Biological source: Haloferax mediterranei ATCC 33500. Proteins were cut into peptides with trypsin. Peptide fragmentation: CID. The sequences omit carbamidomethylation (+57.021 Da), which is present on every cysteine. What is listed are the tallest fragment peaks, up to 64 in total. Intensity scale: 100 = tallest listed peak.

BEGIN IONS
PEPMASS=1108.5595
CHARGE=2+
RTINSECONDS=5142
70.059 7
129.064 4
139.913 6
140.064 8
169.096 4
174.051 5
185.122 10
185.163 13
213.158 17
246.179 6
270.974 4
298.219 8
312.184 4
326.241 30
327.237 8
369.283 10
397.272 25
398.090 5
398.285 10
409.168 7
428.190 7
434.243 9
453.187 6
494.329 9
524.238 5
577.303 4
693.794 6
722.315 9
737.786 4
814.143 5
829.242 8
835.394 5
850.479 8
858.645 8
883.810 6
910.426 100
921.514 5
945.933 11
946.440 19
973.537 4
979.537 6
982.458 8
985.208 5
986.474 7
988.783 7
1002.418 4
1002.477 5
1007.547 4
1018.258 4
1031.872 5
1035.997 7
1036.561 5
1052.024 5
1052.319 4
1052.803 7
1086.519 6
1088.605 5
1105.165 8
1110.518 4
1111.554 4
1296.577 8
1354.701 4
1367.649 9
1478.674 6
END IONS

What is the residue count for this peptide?
A total of 22 residues.

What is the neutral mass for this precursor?
Subtract 1.00728 from the m/z and multiply the result by 2: 2215.104 Da.

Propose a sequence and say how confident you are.
LVLAPPEEASVQFGSDAAGMVK
Chance of being right: 99%

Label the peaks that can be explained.
mz,ion
129.064,internal AG
169.096,internal AP
185.163,a2
213.158,b2
246.179,y2
326.241,b3
369.283,a4
397.272,b4
434.243,y4
494.329,b5
835.394,y9
910.426,y18++
945.933,y19++
946.440,y19++ iso1
979.537,a10
982.458,y10
1002.477,y20++
1007.547,b10
1052.024,y21++
1088.605,b11-H2O
1110.518,y11
1367.649,y14
1478.674,y15-H2O

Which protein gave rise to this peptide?
AAA family ATPase (aaa, I3R764), residues 95 to 116.

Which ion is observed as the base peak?
The annotation at m/z 910.426 is y18++, which stands for the last 18 residues (PPEEASVQFGSDAAGMVK), charge 2+.

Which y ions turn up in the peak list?
y2, y4, y9, y10, y11, y14, y18, y19, y20 and y21.